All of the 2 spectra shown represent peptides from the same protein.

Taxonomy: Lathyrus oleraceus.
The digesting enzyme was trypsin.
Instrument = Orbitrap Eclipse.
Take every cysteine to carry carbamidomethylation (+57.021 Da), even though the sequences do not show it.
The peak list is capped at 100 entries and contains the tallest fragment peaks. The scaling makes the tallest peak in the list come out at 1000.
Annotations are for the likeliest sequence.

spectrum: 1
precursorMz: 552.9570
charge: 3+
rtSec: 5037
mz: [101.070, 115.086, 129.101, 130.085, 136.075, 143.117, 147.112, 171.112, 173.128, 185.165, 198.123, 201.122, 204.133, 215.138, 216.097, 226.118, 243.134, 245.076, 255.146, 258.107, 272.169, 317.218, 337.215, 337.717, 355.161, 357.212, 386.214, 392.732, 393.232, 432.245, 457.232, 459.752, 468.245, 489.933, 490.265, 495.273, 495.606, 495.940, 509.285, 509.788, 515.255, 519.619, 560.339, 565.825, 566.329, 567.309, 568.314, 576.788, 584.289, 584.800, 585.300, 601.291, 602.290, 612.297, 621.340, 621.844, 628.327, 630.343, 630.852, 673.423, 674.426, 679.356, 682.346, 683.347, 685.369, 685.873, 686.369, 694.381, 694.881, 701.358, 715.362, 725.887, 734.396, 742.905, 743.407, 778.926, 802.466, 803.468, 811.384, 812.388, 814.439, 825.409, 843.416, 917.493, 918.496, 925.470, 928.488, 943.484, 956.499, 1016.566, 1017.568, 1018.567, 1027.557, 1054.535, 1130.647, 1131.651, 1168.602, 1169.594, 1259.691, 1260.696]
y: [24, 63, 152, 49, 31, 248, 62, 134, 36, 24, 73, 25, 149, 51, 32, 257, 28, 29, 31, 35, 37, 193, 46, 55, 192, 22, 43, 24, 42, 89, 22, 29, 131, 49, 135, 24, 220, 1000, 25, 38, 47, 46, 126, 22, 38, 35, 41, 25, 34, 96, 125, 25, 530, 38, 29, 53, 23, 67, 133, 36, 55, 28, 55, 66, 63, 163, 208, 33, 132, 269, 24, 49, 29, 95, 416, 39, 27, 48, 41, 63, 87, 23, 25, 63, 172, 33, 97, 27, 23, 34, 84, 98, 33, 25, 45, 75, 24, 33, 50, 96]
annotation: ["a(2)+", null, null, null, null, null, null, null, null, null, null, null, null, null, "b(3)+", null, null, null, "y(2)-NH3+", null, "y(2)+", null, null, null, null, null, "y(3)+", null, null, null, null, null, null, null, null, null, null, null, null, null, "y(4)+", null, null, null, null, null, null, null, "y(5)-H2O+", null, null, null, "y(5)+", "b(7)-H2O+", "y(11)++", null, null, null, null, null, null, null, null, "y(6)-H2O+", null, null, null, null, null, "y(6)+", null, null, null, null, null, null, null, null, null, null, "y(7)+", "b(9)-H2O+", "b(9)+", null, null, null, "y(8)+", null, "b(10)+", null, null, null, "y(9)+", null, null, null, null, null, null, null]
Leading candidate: GASISDVVNLVSENPR [0.99]
Likely interfering peptide: VAPQELVDEIKDIGK, charge 3, m/z 551.97; its peaks: y(1)+ 147.112, b(2)+ 171.112, y(2)+ 204.133, y(3)+ 317.218, y(4)+ 432.245, y(5)+ 560.339, y(6)+ 673.423, y(7)+ 802.466, y(8)+ 917.493, y(9)+ 1016.566

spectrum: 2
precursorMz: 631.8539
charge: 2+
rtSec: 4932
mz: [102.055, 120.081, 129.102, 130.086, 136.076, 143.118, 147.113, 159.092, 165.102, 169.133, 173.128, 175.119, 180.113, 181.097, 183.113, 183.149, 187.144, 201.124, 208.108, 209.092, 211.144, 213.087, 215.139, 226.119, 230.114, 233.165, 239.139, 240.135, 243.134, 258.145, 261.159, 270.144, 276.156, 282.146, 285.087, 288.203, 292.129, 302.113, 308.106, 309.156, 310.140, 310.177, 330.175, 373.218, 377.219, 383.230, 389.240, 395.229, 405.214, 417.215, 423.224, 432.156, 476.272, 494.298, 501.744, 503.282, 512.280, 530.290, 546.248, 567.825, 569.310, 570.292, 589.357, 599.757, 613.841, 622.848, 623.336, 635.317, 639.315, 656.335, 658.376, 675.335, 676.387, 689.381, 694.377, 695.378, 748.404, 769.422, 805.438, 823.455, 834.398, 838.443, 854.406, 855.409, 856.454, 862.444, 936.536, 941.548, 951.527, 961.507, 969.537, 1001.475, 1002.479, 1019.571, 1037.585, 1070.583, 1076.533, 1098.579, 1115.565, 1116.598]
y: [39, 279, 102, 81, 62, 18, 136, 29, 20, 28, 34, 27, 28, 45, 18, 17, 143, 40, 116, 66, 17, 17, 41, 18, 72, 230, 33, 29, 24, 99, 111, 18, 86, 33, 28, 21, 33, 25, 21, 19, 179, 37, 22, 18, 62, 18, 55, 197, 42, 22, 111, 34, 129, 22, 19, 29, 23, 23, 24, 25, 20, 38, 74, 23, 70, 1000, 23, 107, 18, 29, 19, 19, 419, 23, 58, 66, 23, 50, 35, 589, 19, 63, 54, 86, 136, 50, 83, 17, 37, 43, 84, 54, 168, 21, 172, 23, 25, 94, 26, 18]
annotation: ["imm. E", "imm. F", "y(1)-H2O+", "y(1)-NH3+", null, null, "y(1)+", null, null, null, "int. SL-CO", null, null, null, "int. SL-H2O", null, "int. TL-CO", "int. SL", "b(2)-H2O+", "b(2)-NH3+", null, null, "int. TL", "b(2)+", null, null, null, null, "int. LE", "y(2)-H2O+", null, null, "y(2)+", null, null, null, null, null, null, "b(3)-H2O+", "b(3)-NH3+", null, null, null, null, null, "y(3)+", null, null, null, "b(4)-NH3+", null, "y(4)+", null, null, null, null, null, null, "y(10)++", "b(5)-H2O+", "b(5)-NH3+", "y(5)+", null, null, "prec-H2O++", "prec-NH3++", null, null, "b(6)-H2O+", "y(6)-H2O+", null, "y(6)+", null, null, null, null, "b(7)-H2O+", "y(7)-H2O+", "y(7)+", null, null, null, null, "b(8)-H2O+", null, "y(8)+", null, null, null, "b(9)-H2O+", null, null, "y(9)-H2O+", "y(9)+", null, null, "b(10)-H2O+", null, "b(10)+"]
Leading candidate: QPTLFSLSLEK [0.99]
Likely interfering peptide: FLFCAEAIYK, charge 2, m/z 631.32; its peaks: b(2)+ 261.159, y(2)+ 310.177, y(4)+ 494.298, y(6)+ 694.377, y(7)+ 854.406, y(8)+ 1001.475

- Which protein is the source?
  mTERF protein (KIW84_014245, A0A9D5BML4, Pisum sativum).

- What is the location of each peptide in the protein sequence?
  GASISDVVNLVSENPR (142-157), QPTLFSLSLEK (323-333).

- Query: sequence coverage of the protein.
  The covered part amounts to 27 of 401 residues (7%).